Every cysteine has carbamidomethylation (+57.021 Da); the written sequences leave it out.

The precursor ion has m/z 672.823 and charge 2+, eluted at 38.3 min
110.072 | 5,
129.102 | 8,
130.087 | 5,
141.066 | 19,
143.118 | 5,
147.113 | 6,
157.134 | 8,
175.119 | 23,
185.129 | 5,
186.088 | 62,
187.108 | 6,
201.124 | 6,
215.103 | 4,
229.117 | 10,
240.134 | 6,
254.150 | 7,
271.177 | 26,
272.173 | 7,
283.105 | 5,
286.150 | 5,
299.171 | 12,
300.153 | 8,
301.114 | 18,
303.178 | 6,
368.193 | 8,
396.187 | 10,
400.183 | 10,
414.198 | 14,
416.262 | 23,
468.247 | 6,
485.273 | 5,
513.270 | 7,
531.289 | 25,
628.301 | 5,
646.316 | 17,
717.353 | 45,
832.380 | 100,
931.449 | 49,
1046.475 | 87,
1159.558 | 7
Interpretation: GGALDVDADDLQR [0.99]
Modifications: none
Elemental formula: C54H89N17O23
Protein match: Oxidoreductase (FRAAL6795, Q0RAX2)
Species: Frankia alni
Measured neutral mass: 1343.631 Da
Annotation:
157.134  internal AL-CO
175.119  y1
185.129  internal AL
186.088  b3
187.108  internal DV-CO
201.124  internal LD-CO
215.103  internal DV
229.117  internal LD
271.177  a4
286.150  y2-NH3
299.171  b4
300.153  internal ALD
303.178  y2
396.187  b5-H2O
414.198  b5
416.262  y3
485.273  a6
513.270  b6
531.289  y4
646.316  y5
717.353  y6
832.380  y7
931.449  y8
1046.475  y9
1159.558  y10

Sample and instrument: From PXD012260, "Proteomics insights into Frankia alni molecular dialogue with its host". Sample: Frankia alni ACN14a. Proteomic profiling of the nitrogen-fixing actinobacterium Frankia alni ACN14a to define proteins involved in its molecular dialogue with its actinorhizal plant host. Sample conditions: strain: ACN14a. The protein sample was treated with trypsin for digestion. Acquisition instrument: Q Exactive.